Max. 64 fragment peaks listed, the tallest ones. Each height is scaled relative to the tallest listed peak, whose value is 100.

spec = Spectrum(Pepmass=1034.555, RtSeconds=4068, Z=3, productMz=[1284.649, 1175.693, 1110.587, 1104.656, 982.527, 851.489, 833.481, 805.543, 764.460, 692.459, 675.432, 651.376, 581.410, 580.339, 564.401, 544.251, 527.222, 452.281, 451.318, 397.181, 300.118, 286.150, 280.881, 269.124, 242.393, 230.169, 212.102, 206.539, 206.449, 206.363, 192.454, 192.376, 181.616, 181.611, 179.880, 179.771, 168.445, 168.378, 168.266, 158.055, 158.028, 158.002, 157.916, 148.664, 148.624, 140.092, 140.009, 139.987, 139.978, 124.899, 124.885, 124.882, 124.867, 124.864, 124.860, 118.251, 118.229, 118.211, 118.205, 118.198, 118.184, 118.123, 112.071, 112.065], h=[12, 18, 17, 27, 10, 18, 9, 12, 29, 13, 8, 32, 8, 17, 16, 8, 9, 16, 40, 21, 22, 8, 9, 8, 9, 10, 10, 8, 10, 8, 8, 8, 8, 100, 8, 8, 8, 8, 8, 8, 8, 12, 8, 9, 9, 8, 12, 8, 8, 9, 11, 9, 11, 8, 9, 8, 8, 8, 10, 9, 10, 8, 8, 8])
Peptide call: (tmtpro)-FQALSMQSSPNGQFVAPSDIQLK(tmtpro) - confident, 99%
Mods: a TMTpro tag on the N-terminus and a TMTpro tag on K23 | Bonds covered: 14 of 22 | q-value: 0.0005
Fragment assignments: 269.124 is internal PNG | 300.118 is internal PSD | 397.181 is internal PNGQ | 451.318 is y1 | 452.281 is b1 | 544.251 is internal PNGQF | 564.401 is y2 | 580.339 is b2 | 651.376 is b3 | 675.432 is y3-NH3 | 692.459 is y3 | 764.460 is b4 | 805.543 is y4 | 833.481 is b5-H2O | 851.489 is b5 | 982.527 is b6 | 1104.656 is y7 | 1110.587 is b7 | 1175.693 is y8 | 1284.649 is b9

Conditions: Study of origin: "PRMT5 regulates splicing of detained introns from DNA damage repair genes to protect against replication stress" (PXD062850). This sample is of Homo sapiens origin. The sample: material: Merkel cell carcinoma cells. The protease used was trypsin. Peptides were fragmented with HCD and the spectra were recorded on Orbitrap Eclipse.